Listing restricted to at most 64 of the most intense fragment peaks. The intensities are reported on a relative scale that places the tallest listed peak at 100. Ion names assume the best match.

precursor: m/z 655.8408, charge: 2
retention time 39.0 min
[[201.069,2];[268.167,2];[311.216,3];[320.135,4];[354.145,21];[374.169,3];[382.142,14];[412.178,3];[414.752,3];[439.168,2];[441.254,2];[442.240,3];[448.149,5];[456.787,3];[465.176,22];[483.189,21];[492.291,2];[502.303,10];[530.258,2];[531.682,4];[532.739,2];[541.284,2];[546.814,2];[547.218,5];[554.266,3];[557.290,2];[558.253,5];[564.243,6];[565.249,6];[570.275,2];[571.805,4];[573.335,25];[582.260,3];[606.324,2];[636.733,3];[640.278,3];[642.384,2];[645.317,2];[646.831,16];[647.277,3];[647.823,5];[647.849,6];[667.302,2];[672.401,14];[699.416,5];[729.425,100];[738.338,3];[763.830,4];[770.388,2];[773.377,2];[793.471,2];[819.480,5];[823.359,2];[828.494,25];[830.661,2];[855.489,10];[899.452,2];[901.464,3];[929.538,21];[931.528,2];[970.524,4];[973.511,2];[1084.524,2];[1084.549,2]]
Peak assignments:
354.145,a2
382.142,b2
414.752,y9^2+
465.176,b3-H2O
483.189,b3
502.303,y5
546.814,y11^2+
564.243,b4-H2O
573.335,y6
582.260,b4
646.831,precursor-H2O^2+
672.401,y7
729.425,y8
738.338,b6
828.494,y9
929.538,y10
Best hit: W[+31.9898]YTVGVAGNAIK (prob. 90%)
Molecular formula: C60H91N15O18
Monoisotopic mass: 1309.6667 Da
Error: +0.3 ppm
Backbone bonds with an ion: 7 of 11
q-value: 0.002
Source protein: Lipocalin 2 (LCN2, E1B6Z6)
Protein positions: 68-79
Organism: Bos taurus
Neutral mass: 1309.667 Da

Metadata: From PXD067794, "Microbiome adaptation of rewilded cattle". Biological source: Bos taurus. Sample conditions: material: feces; setting: rewilded free-ranging herd, forest and coastal foraging; extract: microbial cell protein, in-gel tryptic digest. Digest: trypsin. MS used: timsTOF Pro.